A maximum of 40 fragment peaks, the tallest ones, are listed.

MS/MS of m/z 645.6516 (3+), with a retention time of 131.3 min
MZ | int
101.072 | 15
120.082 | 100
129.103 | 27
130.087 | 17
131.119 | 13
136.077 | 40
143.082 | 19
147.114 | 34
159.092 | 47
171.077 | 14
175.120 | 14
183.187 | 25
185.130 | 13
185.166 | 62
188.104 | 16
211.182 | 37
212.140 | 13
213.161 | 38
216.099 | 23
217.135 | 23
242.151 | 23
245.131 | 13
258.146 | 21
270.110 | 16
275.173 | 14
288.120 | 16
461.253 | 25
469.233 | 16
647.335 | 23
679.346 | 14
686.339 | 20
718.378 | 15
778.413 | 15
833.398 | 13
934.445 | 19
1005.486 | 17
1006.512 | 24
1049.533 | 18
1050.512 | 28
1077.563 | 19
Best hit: VLESAADPFATDAWWQK
Match confidence: high
Modifications: none
Formula: C90H127N21O27
Explained intensity: 62%
Cleavages seen: 10 of 16
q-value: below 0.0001
From protein: DNA-directed RNA polymerase (RPO41, A0A1D8PCA4)
Measured neutral mass: 1933.933 Da
Ion assignments: 147.114: y1+; 275.173: y2+; 461.253: y3+; 647.335: y4+; 718.378: y5+; 833.398: y6+; 934.445: y7+; 1005.486: y8+; 213.161: b2+; 686.339: b7+; 129.103: y1-H2O+; 130.087: y1-NH3+; 258.146: y2-NH3+; 185.166: a2+; 143.082: int AA; 217.135: int PF-CO; 245.131: int PF; 270.110: int ESA-H2O; 288.120: int ESA; 101.072: immonium Q; 120.082: immonium F; 159.092: immonium W

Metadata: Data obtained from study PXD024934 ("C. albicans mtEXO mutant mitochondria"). The sample was taken from Candida albicans. Digestion protease: trypsin. Recorded with HCD fragmentation (instrument: LTQ Orbitrap Elite).